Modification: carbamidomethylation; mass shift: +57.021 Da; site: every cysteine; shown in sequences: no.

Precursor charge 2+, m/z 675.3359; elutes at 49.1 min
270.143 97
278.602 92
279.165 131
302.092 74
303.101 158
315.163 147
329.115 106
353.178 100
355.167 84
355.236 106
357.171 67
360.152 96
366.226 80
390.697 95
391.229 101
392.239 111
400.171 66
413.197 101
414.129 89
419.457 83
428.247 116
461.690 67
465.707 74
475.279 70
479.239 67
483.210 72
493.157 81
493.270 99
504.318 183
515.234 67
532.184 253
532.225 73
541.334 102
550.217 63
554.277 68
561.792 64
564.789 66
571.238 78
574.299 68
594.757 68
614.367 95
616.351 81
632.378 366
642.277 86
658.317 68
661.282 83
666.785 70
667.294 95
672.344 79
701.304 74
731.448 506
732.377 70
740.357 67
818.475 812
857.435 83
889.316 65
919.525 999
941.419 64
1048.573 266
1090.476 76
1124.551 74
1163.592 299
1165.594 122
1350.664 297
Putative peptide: GEDETSVQLIMK
How sure: 99%
Lower-ranked matches: nothing close
Elemental formula: C56H96N14O22S | Calculated mass: 1348.6544 Da | Error: +2.1 ppm | Backbone bonds with an ion: 7 of 11 | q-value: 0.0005 | From protein: Leucine-rich repeat-containing protein DDB_G0290503 isoform X1 (LOC106569441, A0ABM3CUI0)
Assignments:
270.143 97 ?
278.602 92 ?
279.165 131 ?
302.092 74 ?
303.101 158 ?
315.163 147 internal SVQ
329.115 106 ?
353.178 100 ?
355.167 84 ?
355.236 106 ?
357.171 67 ?
360.152 96 ?
366.226 80 y6 2+
390.697 95 ?
391.229 101 ?
392.239 111 ?
400.171 66 ?
413.197 101 ?
414.129 89 ?
419.457 83 ?
428.247 116 internal SVQL
461.690 67 ?
465.707 74 ?
475.279 70 ?
479.239 67 ?
483.210 72 ?
493.157 81 ?
493.270 99 ?
504.318 183 y4
515.234 67 ?
532.184 253 b5
532.225 73 ?
541.334 102 ?
550.217 63 ?
554.277 68 ?
561.792 64 ?
564.789 66 ?
571.238 78 ?
574.299 68 ?
594.757 68 ?
614.367 95 ?
616.351 81 ?
632.378 366 y5
642.277 86 ?
658.317 68 ?
661.282 83 ?
666.785 70 ?
667.294 95 ?
672.344 79 ?
701.304 74 ?
731.448 506 y6
732.377 70 ?
740.357 67 ?
818.475 812 y7
857.435 83 ?
889.316 65 ?
919.525 999 y8
941.419 64 b9-H2O
1048.573 266 y9
1090.476 76 ?
1124.551 74 ?
1163.592 299 y10
1165.594 122 ?
1350.664 297 ?

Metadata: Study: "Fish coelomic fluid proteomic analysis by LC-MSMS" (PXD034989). Proteins were proteolysed with trypsin. Mass spectrometer: timsTOF Pro.